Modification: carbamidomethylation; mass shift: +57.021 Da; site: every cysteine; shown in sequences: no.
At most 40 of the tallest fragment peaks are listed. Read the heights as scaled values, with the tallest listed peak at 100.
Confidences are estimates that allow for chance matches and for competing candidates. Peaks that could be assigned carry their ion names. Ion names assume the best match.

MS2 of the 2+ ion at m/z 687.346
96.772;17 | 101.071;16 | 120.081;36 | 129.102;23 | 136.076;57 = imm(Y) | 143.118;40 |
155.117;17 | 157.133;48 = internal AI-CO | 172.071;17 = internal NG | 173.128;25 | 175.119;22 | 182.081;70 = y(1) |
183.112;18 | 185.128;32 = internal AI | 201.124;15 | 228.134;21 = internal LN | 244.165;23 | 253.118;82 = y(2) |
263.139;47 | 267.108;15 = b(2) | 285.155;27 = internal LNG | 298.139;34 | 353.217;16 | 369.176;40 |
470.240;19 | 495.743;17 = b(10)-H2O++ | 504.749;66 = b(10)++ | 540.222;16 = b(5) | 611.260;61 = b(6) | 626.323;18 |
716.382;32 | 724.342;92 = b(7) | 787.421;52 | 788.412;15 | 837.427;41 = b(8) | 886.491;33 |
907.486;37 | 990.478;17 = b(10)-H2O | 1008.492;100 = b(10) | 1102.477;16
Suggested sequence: EHAMAAILNGIAY
Conf.: very strong, 99%
Could also be: none
Chemical formula: C61H96N16O18S | Theoretical neutral mass: 1372.6809 Da | Matched intensity: 56% | Termini: one end was not made by the enzyme | Order taken from the database: E1-H2, A3-A5, N9-G10

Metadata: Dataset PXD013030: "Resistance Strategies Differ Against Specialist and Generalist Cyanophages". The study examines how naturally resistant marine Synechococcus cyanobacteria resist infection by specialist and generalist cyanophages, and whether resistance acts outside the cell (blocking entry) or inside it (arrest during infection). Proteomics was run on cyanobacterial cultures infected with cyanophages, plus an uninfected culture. Sample details: organism: Synechococcus; treatment: cyanophage infection. Protease used: trypsin. Instrument = Q Exactive; fragmentation = HCD.